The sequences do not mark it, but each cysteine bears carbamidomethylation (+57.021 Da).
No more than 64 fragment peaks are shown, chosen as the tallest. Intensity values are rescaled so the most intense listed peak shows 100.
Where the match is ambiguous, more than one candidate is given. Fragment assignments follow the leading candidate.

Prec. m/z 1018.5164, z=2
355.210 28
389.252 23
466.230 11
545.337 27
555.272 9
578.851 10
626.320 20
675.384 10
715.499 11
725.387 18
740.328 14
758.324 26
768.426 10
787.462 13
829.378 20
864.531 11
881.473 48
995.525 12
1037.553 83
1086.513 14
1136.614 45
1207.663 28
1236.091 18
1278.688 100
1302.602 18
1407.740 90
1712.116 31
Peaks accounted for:
545.337	y(5)
787.462	y(7)
1037.553	y(9)
1136.614	y(10)
1207.663	y(11)
1278.688	y(12)
1407.740	y(13)
768.426	y(14)++
881.473	y(16)++
758.324	b(6)
829.378	b(7)
1086.513	b(10)
740.328	b(6)-H2O
626.320	int(PEKEAA)
Rank 1: (-17.03)-QYPEKEAAVSYLEGVIEK
Match probability: 0.99
Lower-ranked matches: nothing close
Mods: cyclisation to pyroglutamate on the N-terminus
Chemical formula: C93H142N20O31
Cleavages seen: 10 of 17
Precursor neutral mass: 2035.018 Da
Order not fixed by the main ion series: Q1-Y2, P3-E4, L12-E13, G14-K18

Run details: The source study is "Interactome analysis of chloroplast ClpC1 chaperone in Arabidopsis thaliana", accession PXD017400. Taxonomy: Arabidopsis thaliana. Recorded for this sample: material: rosette leaf, StrepTactin affinity eluate. Protease used: trypsin. Tandem mass spectra were obtained on Q Exactive.